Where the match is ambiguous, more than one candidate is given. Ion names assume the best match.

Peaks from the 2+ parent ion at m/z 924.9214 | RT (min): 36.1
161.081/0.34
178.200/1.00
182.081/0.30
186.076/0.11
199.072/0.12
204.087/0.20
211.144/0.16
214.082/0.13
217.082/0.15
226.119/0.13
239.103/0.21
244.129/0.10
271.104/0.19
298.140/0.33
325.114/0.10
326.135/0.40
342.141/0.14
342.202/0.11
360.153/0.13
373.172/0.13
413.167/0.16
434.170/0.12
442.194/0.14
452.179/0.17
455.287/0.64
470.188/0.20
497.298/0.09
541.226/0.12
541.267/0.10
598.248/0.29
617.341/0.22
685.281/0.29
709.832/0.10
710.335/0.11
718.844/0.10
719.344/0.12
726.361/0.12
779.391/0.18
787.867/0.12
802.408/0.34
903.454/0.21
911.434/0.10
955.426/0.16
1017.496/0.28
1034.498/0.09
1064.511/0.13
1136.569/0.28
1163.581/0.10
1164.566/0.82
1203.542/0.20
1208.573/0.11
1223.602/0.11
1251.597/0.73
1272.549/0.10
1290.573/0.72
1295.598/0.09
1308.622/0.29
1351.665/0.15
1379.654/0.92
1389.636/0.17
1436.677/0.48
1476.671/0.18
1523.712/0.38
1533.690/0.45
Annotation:
182.081,y1
199.072,b2-H2O
217.082,b2
226.119,int(VGS-H2O)
239.103,y2
244.129,int(VGS)
298.140,b3-H2O
326.135,y3
373.172,b4
413.167,y4
442.194,b5-H2O
452.179,y5-H2O
470.188,y5
541.226,y6
541.267,b6-H2O
598.248,y7
685.281,y8
709.832,b15-H2O++
710.335,b15-NH3++
718.844,b15++
719.344,b15++ isotope
802.408,b8
903.454,b9
1017.496,b10
1136.569,a11
1164.566,b11
1203.542,y12
1223.602,a12
1251.597,b12
1290.573,y13
1308.622,b13
1351.665,a14
1379.654,b14
1389.636,y14
1436.677,b15
1476.671,y15
1523.712,b16
1533.690,y16
Best match: DTVGSVSRTNFSGAGSSGY (confidence 0.99)
Formula: C76H117N23O31 | Theoretical neutral mass: 1847.8286 Da | Matched intensity: 68% | Bond coverage: 17 of 18 | Order taken from the database: D1-T2

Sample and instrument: The origin of the sample is Physcomitrium patens. Sample details: material: gametophore; extract: endogenous peptides. These peptides were analyzed without prior protease digestion. The instrument was Q Exactive HF, and the fragmentation method was HCD.